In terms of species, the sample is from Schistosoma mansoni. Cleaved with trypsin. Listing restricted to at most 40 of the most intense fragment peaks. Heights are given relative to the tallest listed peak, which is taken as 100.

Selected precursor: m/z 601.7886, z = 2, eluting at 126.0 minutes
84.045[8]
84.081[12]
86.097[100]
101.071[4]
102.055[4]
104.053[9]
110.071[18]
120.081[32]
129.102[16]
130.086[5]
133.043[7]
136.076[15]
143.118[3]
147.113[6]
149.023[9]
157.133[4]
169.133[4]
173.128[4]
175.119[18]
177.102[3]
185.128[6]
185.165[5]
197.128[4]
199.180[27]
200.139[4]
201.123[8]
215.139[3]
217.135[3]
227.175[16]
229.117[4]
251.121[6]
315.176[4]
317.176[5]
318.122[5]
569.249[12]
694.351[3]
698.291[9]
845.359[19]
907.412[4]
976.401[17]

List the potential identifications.
LLMFESFC[+57.0215]R (0.99)

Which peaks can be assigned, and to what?
- 84.045: Imm-E-H2O
- 86.097: Imm-L/I
- 102.055: Imm-E
- 104.053: Imm-M
- 120.081: Imm-F
- 133.043: Imm-C(cam)
- 175.119: y1
- 199.180: a2
- 227.175: b2
- 318.122: y2-NH3
- 569.249: y4
- 698.291: y5
- 845.359: y6
- 976.401: y7

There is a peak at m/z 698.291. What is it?
m/z: 698.291 | Ion: y5 | Description: the last 5 residues (ESFCR), charge 1+

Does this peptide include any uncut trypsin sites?
Missed cleavages: none.

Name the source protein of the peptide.
Eukaryotic translation initiation factor 3 subunit E (A0A3Q0KTK9), residues 341 to 349.